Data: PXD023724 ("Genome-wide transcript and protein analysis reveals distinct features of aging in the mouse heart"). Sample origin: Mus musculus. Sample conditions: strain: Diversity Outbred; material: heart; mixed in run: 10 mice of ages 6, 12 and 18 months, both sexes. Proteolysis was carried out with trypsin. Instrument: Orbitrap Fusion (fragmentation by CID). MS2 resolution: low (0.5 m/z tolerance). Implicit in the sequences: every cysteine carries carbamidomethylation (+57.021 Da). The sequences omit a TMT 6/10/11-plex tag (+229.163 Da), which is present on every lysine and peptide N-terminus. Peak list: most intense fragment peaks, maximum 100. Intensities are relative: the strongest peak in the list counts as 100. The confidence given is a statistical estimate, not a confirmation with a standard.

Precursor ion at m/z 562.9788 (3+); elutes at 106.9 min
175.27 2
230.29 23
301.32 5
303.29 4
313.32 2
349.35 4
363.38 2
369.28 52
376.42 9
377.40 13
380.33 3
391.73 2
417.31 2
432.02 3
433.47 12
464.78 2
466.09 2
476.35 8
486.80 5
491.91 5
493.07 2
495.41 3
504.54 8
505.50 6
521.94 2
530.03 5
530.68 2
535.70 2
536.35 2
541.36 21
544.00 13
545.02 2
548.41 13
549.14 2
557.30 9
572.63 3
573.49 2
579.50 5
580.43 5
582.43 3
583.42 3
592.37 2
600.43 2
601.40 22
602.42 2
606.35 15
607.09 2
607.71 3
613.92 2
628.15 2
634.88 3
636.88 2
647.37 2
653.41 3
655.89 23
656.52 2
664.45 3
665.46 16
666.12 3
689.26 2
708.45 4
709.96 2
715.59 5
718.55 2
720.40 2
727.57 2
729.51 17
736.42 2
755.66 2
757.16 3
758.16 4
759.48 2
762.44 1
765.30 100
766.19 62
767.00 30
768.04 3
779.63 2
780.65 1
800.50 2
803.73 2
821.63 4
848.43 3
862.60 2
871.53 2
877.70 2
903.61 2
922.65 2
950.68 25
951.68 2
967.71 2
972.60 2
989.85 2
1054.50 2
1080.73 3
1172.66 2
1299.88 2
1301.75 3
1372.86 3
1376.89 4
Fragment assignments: y1 +K (376.42) | y2 +G (433.47) | y3 +A (504.54) | y4 +P (601.40) | y4²⁺ (301.32) | y5 +N (715.59) | y8 +TIE[Cation:Na] (1080.73) | y9²⁺ +M (606.35) | y10²⁺ +V (655.89) | b1 +F (377.40) | b2 +V (476.35) | b4 +MT (708.45) | b5 +I (821.63) | b6 +E[Cation:Na] (972.60) | b7²⁺ +N (544.00) | b9²⁺ +PA (628.15) | a3 (579.50) | precursor-H2O³⁺ (557.30) | y4 M+1 (602.42)
Plausible peptides:
  FVMTIENPAGK + a sodium ion in place of a proton (+21.982 Da) (site open), probability 90%
From protein: Titin (Ttn, A2ASS6)
Protein positions: 22634-22644
Protein's organism: Mus musculus